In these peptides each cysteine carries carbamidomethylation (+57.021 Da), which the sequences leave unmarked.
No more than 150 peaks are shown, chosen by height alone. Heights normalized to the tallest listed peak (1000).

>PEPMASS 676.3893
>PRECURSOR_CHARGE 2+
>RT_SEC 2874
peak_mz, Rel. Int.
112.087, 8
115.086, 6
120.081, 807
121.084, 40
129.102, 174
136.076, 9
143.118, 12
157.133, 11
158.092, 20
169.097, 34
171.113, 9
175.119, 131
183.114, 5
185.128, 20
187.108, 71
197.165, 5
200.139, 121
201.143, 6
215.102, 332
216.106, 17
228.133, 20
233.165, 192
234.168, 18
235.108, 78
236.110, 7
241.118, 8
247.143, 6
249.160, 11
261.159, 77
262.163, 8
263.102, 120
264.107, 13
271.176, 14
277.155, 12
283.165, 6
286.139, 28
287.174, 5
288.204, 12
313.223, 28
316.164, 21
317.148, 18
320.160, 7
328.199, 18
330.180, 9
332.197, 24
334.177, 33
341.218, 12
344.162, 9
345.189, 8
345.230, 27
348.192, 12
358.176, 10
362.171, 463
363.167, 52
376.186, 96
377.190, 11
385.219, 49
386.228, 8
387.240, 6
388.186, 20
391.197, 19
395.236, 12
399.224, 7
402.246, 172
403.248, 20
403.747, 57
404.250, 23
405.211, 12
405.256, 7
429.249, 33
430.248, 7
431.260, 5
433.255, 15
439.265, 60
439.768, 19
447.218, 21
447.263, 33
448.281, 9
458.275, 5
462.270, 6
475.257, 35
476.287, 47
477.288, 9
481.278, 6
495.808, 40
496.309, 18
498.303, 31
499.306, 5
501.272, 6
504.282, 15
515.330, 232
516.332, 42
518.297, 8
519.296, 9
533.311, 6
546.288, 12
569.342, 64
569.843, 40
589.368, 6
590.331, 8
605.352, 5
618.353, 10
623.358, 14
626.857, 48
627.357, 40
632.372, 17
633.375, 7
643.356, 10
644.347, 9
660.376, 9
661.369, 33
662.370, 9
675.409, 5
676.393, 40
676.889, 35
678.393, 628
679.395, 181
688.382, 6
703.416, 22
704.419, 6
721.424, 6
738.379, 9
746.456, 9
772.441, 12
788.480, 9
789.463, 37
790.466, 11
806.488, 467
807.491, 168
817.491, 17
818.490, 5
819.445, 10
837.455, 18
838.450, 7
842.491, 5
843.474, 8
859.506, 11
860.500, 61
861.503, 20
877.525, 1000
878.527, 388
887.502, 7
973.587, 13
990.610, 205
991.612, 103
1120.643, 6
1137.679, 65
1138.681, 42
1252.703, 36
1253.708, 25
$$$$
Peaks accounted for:
112.087 immonium R-NH3
120.081 immonium F
121.084 immonium F iso1
136.076 immonium Y
143.118 int LG-CO
157.133 int IA-CO
158.092 y1-NH3+
171.113 int LG
175.119 y1+
185.128 int IA
187.108 a2+
200.139 int AK
201.143 int AK iso1
215.102 b2+
216.106 b2+ iso1
228.133 int LGG
233.165 int FI-CO
234.168 int FI-CO iso1
235.108 int DF-CO
236.110 int DF-CO iso1
249.160 int YL-CO
261.159 int FI
262.163 int FI iso1
263.102 int DF
264.107 int DF iso1
271.176 y2-NH3+
277.155 int YL
288.204 y2+
313.223 int IAK
328.199 y3-NH3+
332.197 int FIA
334.177 a3+
341.218 int LGGL
344.162 b3-H2O+
362.171 b3+
376.186 int DFI
377.190 int DFI iso1
385.219 y4-NH3+
391.197 int YLGG
395.236 y7-NH3++
402.246 y4+
403.248 y4+ iso1
403.747 y7++
404.250 y7++ iso1
439.265 y8++
439.768 y8++ iso1
447.263 a4+
462.270 int KYLG
475.257 b4+
476.287 int IAKY
477.288 int IAKY iso1
495.808 y9++
496.309 y9++ iso1
498.303 y5-NH3+
499.306 y5-NH3+ iso1
504.282 b9++
515.330 y5+
516.332 y5+ iso1
518.297 a5+
546.288 b5+
569.342 y10++
569.843 y10++ iso1
626.857 y11++
627.357 y11++ iso1
661.369 y6-NH3+
662.370 y6-NH3+ iso1
676.393 prec++
676.889 prec++ iso1
678.393 y6+
679.395 y6+ iso1
789.463 y7-NH3+
790.466 y7-NH3+ iso1
806.488 y7+
807.491 y7+ iso1
819.445 b7-H2O+
837.455 b7+
838.450 b7+ iso1
860.500 y8-NH3+
861.503 y8-NH3+ iso1
877.525 y8+
878.527 y8+ iso1
973.587 y9-NH3+
990.610 y9+
991.612 y9+ iso1
1120.643 y10-NH3+
1137.679 y10+
1138.681 y10+ iso1
1252.703 y11+
1253.708 y11+ iso1
Plausible peptides: {"VDFIAKYLGGLR": "99%"}
PTMs: none | Calculated mass: 1350.7660 Da | Cleavages seen: 11 of 11 | Measured neutral mass: 1350.764 Da

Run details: Conditions of this sample: run type: standard. The method of fragmentation was HCD. Sample: chemically synthesised peptides.